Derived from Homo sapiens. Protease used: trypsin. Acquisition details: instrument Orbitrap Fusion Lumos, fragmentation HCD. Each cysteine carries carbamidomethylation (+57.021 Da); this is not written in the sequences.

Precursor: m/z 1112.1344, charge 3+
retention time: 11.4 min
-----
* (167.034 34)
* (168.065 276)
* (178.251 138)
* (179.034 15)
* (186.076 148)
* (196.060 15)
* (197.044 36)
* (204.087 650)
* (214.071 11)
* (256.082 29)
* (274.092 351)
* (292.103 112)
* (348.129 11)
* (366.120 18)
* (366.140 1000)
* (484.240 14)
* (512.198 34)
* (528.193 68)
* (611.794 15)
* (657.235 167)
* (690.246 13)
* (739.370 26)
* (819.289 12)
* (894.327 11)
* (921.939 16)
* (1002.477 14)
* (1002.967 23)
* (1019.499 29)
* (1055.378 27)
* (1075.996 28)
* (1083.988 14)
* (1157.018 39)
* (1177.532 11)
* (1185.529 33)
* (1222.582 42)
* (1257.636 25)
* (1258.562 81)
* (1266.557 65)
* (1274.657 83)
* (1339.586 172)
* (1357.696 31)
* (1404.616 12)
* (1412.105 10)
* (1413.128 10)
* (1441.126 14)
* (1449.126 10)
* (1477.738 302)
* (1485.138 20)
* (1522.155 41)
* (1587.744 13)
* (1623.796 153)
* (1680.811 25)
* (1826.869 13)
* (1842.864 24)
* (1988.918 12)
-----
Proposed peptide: unassigned